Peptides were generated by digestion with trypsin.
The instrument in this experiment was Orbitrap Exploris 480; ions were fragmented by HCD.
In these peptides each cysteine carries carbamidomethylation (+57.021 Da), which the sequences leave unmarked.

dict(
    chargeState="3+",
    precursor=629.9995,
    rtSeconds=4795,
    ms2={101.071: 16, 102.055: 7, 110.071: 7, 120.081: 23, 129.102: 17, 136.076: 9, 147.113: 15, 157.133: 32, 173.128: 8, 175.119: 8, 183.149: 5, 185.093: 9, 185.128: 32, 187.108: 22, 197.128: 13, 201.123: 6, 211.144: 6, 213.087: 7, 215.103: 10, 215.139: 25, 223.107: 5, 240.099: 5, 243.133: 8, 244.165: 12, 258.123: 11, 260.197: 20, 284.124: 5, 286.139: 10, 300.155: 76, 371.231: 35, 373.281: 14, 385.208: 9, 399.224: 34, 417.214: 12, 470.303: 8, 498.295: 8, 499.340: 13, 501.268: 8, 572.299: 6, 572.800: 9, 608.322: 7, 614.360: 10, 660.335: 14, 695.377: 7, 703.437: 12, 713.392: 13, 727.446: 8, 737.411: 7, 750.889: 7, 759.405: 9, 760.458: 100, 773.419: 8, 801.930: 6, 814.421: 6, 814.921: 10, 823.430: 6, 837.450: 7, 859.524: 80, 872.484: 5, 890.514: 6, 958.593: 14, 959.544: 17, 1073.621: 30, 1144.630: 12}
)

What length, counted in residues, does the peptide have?
Residue count: 15.

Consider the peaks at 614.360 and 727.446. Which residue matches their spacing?
For a gap of 113.086, the match is leucine or isoleucine (L/I), with residue mass 113.084.

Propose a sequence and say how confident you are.
1. EIQQELEQYIDPVKR, 99%

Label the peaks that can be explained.
ion	m/z
y1	175.119
y4	499.340
y5	614.360
y6	727.446
y7	890.514
y11++	695.377
y12++	759.405
y13++	823.430
b2	243.133
y7-H2O	872.484
y8-NH3++	501.268
y12-NH3++	750.889
y13-H2O++	814.421
y13-NH3++	814.921
a1	102.055
a2	215.139
imm. Q	101.071
imm. Y	136.076
Looks chimeric with: LADVVGSTAALLK (2+, m/z 629.37): y1 147.113, b2 185.128, y2 260.197, b3 300.155, y3 373.281, b4 399.224, b5 498.295, y7 703.437, y8 760.458, y9 859.524, y10 958.593, y11 1073.621